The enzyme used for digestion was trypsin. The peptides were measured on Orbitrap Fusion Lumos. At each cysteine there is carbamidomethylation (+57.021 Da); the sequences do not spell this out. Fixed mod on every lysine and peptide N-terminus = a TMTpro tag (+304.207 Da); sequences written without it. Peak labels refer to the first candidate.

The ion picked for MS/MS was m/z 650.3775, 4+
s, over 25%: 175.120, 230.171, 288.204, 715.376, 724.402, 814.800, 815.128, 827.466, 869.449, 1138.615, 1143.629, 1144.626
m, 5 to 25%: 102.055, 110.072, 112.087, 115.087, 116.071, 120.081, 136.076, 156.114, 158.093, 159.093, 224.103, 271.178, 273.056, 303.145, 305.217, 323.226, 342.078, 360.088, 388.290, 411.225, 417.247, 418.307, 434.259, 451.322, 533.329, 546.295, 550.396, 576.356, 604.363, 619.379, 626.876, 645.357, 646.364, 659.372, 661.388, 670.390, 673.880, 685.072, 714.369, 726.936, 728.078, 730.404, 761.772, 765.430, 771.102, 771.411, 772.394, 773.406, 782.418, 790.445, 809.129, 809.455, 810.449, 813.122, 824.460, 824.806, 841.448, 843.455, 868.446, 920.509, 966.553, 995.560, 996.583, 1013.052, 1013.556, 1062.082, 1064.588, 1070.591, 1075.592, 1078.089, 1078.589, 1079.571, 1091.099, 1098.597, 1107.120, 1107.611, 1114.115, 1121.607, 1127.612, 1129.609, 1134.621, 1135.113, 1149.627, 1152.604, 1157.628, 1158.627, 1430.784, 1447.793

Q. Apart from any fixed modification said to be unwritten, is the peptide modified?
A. No modifications to list.

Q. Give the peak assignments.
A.
102.055: immonium E
112.087: immonium R-NH3
136.076: immonium Y
158.093: y1-NH3
175.120: y1
271.178: y2-NH3
288.204: y2
305.217: cleaved tag
411.225: internal-PALE
417.247: y3
546.295: y4
576.356: b5^2+
604.363: b3
619.379: internal-GEK
626.876: b6^2+
659.372: y5
661.388: b7-H2O^2+
670.390: b7^2+
673.880: y11^2+
685.072: b13^3+
724.402: y12^2+
726.936: b8^2+
728.078: b14^3+
730.404: y6
771.102: b15^3+
773.406: y13-NH3^2+
809.455: y7-H2O
810.449: y7-NH3
827.466: y7
966.553: y8-NH3
1091.099: y16^2+
1129.609: y9-NH3
1430.784: y12-NH3
1447.793: y12

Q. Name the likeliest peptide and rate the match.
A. LGEKDTSLYRPALEELR (confidence 99%)

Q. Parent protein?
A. 26S proteasome non-ATPase regulatory subunit 2 (Psmd2, Q8VDM4), residues 63 to 79.

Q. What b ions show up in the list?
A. b3, b5, b6, b7, b8, b13, b14 and b15.

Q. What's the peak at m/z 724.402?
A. Ion: y12^2+. m/z: 724.402. Corresponds to the last 12 residues (TSLYRPALEELR), charge 2+.